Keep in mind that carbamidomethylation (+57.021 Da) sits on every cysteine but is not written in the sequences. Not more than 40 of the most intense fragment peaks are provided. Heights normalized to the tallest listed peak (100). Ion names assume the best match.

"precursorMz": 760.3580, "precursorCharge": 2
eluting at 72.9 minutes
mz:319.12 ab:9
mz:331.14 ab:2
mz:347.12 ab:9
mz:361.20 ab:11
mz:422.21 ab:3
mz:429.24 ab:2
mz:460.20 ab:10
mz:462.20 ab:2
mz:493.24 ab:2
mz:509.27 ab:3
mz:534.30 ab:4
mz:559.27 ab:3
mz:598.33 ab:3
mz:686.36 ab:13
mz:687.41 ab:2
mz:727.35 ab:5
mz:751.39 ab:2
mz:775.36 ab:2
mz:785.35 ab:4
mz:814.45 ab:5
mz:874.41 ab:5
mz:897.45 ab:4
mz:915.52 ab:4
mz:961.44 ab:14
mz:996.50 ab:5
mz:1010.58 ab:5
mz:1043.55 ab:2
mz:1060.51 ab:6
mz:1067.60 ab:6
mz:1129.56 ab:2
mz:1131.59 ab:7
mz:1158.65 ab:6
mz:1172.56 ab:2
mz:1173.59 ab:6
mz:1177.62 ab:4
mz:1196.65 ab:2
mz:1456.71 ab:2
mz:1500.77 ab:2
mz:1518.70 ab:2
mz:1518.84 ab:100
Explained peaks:
m/z 961.44: y8
m/z 460.20: b3
m/z 319.12: a2
m/z 347.12: b2
m/z 1173.59: y10
m/z 1060.51: y9
m/z 727.35: y6
m/z 874.41: y7
m/z 897.45: y8-64
m/z 559.27: b4
m/z 422.21: y3
m/z 493.24: y4
m/z 775.36: b6-18
First choice: CWLVSFYAAM(+15.99)QK
Conf.: 99%
Alternative assignments: none in contention
PTMs: oxidation on M10 | Theoretical neutral mass: 1518.6999 Da | Precursor mass error: +1.0 ppm | Explained intensity: 28% | Backbone bonds with an ion: 7 of 11 | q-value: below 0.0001 | Precursor neutral mass: 1518.701 Da | Order not fixed by the main ion series: C1-W2, Y7-A8, M10-K12

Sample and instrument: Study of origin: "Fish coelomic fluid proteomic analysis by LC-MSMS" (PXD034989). The proteins had been digested by trypsin. The mass spectrometer was timsTOF Pro.